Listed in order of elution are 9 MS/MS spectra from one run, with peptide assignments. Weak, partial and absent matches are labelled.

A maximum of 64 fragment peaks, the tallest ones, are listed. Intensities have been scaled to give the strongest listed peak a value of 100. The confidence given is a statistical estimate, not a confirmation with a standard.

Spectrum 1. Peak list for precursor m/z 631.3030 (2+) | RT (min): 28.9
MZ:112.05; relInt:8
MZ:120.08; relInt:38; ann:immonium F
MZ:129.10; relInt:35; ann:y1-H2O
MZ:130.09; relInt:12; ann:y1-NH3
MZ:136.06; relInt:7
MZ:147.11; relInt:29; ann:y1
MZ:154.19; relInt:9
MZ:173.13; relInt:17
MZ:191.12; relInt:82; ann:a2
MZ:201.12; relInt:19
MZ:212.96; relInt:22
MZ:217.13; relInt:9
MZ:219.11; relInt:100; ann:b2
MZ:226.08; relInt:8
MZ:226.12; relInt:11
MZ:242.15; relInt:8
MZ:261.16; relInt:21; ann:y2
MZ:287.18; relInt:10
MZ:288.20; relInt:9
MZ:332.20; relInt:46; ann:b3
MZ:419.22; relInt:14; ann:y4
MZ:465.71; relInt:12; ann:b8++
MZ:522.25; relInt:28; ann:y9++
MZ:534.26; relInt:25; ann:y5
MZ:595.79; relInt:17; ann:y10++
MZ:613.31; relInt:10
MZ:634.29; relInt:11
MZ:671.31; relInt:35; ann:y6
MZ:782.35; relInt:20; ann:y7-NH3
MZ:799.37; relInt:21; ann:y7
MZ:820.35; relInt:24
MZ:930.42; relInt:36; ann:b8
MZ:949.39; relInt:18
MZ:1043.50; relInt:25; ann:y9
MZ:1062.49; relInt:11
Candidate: AFLMQHDSANK 99%

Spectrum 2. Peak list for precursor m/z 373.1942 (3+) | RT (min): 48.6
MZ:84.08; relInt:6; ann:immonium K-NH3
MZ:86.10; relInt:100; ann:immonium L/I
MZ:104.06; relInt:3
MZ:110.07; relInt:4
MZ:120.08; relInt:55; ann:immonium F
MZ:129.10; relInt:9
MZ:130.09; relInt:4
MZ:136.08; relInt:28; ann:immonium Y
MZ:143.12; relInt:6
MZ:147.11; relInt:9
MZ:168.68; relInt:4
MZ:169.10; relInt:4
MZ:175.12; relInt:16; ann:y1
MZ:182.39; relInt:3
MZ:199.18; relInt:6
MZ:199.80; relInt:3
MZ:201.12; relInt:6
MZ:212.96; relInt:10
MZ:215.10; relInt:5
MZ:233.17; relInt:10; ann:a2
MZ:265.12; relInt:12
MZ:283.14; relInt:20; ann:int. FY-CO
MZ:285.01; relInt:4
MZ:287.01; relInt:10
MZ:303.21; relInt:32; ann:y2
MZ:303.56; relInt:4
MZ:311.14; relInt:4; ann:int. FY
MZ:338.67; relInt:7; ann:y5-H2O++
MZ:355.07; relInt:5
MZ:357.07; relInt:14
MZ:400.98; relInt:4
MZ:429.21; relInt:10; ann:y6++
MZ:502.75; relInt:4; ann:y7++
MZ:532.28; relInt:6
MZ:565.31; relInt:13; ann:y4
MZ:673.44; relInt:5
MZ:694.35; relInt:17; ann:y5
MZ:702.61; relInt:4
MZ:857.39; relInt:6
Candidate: LFYEFDKR 99%

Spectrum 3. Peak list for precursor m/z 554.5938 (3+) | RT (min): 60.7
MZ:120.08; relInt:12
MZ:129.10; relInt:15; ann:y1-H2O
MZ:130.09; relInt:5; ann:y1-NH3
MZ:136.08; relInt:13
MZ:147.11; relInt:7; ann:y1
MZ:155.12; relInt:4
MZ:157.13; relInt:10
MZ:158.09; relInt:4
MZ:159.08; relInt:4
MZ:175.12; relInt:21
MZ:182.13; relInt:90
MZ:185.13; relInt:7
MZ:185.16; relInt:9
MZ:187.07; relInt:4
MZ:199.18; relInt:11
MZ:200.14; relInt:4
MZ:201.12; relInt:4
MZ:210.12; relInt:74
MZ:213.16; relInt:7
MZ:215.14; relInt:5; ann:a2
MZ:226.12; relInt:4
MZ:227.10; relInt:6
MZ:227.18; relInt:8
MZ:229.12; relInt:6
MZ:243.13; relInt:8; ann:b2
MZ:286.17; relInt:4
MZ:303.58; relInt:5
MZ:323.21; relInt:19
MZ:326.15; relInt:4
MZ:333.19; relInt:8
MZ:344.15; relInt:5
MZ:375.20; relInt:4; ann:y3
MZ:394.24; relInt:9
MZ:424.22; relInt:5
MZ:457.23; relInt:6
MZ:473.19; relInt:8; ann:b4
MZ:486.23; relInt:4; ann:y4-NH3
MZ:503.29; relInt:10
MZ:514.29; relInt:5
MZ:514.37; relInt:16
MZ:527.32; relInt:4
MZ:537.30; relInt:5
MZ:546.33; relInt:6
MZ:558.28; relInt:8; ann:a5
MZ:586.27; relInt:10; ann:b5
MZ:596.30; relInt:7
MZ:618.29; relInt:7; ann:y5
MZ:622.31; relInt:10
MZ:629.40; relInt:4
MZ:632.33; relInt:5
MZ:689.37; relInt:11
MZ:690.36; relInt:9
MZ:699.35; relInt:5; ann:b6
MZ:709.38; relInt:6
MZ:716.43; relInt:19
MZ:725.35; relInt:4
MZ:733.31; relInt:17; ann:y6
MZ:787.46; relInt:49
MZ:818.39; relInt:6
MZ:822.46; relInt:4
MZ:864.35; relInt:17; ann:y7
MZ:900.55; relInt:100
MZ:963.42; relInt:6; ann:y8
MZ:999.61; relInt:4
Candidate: LEDDILVMDDQNNK 90%

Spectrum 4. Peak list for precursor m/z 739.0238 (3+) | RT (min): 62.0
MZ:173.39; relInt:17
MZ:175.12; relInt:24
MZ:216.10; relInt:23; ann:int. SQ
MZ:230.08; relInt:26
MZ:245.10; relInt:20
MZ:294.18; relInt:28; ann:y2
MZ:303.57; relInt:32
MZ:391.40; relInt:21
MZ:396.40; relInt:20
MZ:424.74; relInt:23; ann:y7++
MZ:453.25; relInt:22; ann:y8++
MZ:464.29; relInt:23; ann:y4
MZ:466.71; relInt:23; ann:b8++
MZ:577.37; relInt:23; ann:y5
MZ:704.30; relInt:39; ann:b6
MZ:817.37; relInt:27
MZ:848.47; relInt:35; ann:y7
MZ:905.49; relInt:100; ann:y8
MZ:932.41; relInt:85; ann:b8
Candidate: KADSC(pam)QLDYSQGPC(pam)LGLFK 90%

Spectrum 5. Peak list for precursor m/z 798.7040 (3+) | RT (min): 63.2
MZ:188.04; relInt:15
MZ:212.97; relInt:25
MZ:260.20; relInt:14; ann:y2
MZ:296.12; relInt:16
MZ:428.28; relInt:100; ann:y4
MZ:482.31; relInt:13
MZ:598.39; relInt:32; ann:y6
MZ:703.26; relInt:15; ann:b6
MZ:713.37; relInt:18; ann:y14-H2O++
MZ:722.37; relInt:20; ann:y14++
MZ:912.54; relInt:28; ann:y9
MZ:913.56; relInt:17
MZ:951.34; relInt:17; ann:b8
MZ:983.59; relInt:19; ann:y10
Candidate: QDMEQAM(ox)TPSEM(ox)ANSLGLPALK 65%; else QDM(ox)EQAMTPSEM(ox)ANSLGLPALK 25%

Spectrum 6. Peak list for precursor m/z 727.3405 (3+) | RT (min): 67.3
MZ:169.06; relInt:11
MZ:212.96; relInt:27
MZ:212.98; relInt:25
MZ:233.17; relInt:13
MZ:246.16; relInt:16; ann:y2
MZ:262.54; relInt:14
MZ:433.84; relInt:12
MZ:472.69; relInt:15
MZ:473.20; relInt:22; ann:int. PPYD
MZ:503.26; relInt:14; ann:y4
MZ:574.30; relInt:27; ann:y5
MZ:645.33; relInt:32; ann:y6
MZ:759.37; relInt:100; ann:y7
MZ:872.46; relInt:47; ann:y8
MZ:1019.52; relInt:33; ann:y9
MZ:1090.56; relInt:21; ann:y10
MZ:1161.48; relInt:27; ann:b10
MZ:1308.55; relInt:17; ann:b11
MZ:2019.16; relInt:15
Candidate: MPPYDEQTQAFINAAQEAR 90%

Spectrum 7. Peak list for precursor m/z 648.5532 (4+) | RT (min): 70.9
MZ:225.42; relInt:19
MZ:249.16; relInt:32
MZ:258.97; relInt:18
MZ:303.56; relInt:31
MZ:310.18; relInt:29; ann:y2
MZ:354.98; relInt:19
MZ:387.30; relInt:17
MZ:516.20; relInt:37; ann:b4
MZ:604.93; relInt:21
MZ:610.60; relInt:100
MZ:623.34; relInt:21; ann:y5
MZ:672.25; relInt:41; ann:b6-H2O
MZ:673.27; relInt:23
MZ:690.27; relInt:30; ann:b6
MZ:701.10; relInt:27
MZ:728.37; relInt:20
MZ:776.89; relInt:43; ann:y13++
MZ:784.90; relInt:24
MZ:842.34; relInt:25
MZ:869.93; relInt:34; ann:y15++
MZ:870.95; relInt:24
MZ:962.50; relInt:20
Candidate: HFGC(pam)SSYSVANNEKEIMAEIYK 90%

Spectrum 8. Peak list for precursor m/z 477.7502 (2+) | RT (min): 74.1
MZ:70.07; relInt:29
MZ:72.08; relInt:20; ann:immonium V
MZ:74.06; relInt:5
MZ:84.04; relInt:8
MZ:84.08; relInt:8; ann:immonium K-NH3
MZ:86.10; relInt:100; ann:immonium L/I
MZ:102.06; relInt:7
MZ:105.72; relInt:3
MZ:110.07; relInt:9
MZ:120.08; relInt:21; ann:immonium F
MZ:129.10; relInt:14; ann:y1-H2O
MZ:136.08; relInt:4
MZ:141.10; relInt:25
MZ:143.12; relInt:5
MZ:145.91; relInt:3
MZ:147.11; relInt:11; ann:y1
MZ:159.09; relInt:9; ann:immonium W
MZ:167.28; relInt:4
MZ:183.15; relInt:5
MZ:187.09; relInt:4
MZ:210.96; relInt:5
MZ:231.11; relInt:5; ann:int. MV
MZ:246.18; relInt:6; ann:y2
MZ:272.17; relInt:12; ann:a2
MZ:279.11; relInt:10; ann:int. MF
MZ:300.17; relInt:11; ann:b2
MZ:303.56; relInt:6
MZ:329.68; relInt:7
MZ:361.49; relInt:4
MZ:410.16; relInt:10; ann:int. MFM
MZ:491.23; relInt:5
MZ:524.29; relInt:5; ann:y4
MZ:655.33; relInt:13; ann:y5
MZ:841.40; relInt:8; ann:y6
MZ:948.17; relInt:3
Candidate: IWMFMVK 99%

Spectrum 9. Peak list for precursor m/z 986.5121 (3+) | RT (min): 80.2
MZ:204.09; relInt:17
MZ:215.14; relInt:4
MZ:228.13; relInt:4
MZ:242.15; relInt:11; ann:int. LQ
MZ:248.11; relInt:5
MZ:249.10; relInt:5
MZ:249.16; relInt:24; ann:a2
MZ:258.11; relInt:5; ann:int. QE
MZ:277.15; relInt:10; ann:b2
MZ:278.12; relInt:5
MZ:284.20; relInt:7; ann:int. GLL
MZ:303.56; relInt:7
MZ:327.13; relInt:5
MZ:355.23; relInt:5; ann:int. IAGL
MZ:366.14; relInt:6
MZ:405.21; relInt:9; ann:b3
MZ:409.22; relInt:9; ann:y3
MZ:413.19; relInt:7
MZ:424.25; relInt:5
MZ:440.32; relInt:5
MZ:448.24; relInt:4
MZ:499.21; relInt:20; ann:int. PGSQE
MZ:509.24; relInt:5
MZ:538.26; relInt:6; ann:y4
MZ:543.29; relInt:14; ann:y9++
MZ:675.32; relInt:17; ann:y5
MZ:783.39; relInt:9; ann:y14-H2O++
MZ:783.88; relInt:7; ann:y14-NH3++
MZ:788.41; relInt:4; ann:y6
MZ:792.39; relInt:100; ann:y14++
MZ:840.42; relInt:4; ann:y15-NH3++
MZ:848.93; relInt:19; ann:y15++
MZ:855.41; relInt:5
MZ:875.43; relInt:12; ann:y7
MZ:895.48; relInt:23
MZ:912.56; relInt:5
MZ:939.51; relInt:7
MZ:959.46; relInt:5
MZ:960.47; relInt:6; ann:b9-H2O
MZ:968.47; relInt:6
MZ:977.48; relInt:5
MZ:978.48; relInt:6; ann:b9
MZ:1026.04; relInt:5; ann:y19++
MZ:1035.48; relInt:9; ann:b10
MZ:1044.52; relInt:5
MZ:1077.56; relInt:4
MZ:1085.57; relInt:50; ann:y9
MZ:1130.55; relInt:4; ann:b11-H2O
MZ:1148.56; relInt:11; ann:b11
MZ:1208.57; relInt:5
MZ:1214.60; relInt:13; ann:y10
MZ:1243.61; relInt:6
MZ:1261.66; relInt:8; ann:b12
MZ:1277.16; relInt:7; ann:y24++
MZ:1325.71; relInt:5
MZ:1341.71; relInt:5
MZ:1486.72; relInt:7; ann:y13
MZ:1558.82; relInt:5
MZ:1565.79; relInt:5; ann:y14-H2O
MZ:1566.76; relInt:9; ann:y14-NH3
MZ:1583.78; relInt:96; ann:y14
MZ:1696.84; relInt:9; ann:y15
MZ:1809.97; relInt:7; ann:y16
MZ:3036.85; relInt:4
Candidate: YLQGTGC(pam)IAGLLLPGSQEPLSIHEAYR 99%

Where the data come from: Species: Bos taurus. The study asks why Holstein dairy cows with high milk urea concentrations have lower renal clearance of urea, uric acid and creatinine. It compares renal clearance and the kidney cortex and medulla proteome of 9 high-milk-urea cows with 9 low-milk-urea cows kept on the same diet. The sample: strain: German Holstein; material: kidney cortex and medulla; medium: total mixed ration, 15% crude protein. Protein digestion was performed with trypsin. Run on Q Exactive HF.